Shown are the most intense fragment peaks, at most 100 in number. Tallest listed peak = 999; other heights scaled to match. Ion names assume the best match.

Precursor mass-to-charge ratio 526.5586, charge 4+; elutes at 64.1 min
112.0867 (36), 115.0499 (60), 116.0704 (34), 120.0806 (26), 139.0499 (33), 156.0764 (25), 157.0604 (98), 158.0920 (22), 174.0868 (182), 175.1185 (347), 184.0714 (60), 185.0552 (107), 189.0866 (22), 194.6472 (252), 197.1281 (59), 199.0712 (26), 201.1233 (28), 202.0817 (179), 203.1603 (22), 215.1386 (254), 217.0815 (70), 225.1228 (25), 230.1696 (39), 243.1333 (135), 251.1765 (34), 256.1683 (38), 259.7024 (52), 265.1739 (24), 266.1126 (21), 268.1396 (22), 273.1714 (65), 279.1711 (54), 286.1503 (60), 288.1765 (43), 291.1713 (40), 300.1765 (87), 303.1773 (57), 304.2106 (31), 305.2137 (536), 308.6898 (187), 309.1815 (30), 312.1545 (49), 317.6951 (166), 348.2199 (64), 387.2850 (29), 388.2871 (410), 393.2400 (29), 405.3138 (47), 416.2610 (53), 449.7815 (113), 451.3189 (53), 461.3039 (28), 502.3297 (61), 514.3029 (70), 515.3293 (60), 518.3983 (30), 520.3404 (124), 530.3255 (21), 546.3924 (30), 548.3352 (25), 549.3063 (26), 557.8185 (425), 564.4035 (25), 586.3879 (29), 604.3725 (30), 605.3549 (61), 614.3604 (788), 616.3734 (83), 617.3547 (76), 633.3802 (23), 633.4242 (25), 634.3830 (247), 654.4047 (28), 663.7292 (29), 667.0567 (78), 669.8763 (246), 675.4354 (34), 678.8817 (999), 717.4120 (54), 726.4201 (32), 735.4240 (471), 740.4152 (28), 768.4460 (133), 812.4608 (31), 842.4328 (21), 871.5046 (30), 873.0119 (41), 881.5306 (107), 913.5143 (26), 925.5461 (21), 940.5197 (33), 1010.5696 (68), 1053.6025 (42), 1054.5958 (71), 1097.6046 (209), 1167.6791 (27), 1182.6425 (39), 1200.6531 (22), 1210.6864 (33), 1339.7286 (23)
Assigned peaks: 112.0867 imm(R-NH3) | 158.0920 y1-NH3 | 174.0868 a2 | 175.1185 y1 | 184.0714 b2-H2O | 185.0552 b2-NH3 | 189.0866 internal-SE-CO | 199.0712 internal-SE-H2O | 201.1233 internal-IS | 202.0817 b2 | 215.1386 internal-IE-CO | 217.0815 internal-SE | 225.1228 internal-IE-H2O | 243.1333 internal-IE | 286.1503 y2-NH3 | 303.1773 y2 | 305.2137 cleaved tag | 308.6898 b3-H2O^2+ | 309.1815 b3-NH3^2+ | 317.6951 b3^2+ | 393.2400 y6^2+ | 416.2610 y3 | 449.7815 y7^2+ | 502.3297 internal-SK(+304.21)-H2O | 514.3029 y8^2+ | 515.3293 y4 | 518.3983 internal-K(+304.21)I-CO | 520.3404 internal-SK(+304.21) | 546.3924 internal-K(+304.21)I | 549.3063 y9-NH3^2+ | 557.8185 y9^2+ | 605.3549 y10-H2O^2+ | 614.3604 y10^2+ | 616.3734 b3-H2O | 617.3547 b3-NH3 | 633.4242 internal-SK(+304.21)I | 634.3830 b3 | 654.4047 y5-NH3 | 663.7292 y14^3+ | 669.8763 y11-H2O^2+ | 675.4354 internal-K(+304.21)IE | 678.8817 y11^2+ | 726.4201 y12-H2O^2+ | 735.4240 y12^2+ | 768.4460 y6-NH3 | 881.5306 y7-NH3 | 1010.5696 y8-NH3 | 1097.6046 y9-NH3 | 1210.6864 y10-NH3 | 1339.7286 y11-NH3
Possible sequences:
1. NSK(+304.21)IEISELNRVIQR [firm]
Mods: a TMTpro tag on K3 | Elemental formula: C84[13C]7H160N26[15N]2O28 | Bond coverage: 13 of 14 | Protein match: Keratin, type II cytoskeletal 1 (KRT1, P04264) | Protein positions: 393-407 | Stretches of unproven order: N10-R11

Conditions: Organism(s): Homo sapiens. Digested with trypsin. Instrument: Orbitrap Exploris 480, HCD.